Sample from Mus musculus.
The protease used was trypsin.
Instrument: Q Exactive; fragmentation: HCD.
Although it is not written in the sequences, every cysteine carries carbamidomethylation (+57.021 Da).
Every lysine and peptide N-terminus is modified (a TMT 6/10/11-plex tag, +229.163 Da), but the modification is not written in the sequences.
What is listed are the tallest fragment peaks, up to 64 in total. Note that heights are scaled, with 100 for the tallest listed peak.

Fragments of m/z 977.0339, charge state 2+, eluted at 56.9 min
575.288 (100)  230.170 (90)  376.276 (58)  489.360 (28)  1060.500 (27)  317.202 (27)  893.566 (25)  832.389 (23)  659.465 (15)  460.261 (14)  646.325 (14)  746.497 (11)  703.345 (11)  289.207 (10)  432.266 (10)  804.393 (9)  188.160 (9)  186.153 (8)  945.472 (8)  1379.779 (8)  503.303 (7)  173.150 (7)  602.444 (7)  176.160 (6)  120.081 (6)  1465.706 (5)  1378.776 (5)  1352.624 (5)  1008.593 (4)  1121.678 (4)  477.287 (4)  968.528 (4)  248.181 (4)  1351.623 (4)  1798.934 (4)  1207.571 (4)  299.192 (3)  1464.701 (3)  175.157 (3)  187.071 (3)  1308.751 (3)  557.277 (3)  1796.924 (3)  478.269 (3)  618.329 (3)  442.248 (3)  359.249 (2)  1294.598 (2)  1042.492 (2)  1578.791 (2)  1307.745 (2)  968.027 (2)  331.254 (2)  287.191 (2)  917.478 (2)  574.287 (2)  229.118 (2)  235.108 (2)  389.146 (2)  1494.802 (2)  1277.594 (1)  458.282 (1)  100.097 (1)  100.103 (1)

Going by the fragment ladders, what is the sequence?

The precursor, m/z 977.0339 with charge state 2+, has neutral mass 1952.053 Da.

With water plus a proton (19.018) as the starting point, the y ladder from the C-terminus reads:
y1 376.276: +357.258 = K(+229.16)
y2 489.360: +113.084 = L/I
y3 602.444: +113.084 = L/I
y4 659.465: +57.021 = G
y5 746.497: +87.032 = S
y6 893.566: +147.069 = F
y7 1008.593: +115.027 = D
y8 1121.678: +113.085 = L/I
y 1307.745: +186.067 = tentatively W, or A + D, or E + G, order unknown
y 1378.776: +71.031 = A
Intact peptide (MH+) less the final y ion: 574.28 = an unassigned stretch

b-ion series, N-terminus onward, starting at 1.007 (a proton):
b1 317.202: +316.195 = S with the terminal +229.16
b2 460.261: +143.059 = E(+14.02)
b3 575.288: +115.027 = D
b4 646.325: +71.037 = A
b5 703.345: +57.020 = G
b6 832.389: +129.044 = E
b7 945.472: +113.083 = L/I
b8 1060.500: +115.028 = D
b9 1207.571: +147.071 = F
b10 1294.598: +87.027 = S
b11 1351.623: +57.025 = G
b12 1464.701: +113.078 = L/I
From the final b ion to the full peptide (MH+, water subtracted): 470.35 = tentatively K(+229.16) + L/I, order unknown

The peptide in the match is SE(me)DAGELDFSGLLK, at 1952.051 Da by calculation. Telling L from I takes more than these masses.

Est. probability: 0.90
Fragment assignments: 376.28 [y_1 +K], 489.36 [y_2 +L], 602.44 [y_3 +L], 659.47 [y_4 +G], 746.50 [y_5 +S], 893.57 [y_6 +F], 1008.59 [y_7 +D], 1121.68 [y_8 +L], 1307.75 [y_10 +GE], 1378.78 [y_11 +A], 317.20 [b_1 +S], 460.26 [b_2 +E(me)], 575.29 [b_3 +D], 646.33 [b_4 +A], 703.35 [b_5 +G], 832.39 [b_6 +E], 945.47 [b_7 +L], 1060.50 [b_8 +D], 1207.57 [b_9 +F], 1294.60 [b_10 +S], 1351.62 [b_11 +G], 1464.70 [b_12 +L], 359.25 [y_1-NH3], 442.25 [b_2-H2O], 557.28 [b_3-H2O], 1042.49 [b_8-H2O], 289.21 [a_1], 432.27 [a_2], 618.33 [a_4], 804.39 [a_6], 917.48 [a_7], 968.03 [p-H2O++], 968.53 [p-NH3++], 187.07 [internal DA], 229.12 [internal LD], 235.11 [internal FS], 120.08 [imm. F], 230.17 [whole tag], 1308.75 [y_10 isotope], 1352.62 [b_11 isotope], 1379.78 [y_11 isotope], 1465.71 [b_12 isotope]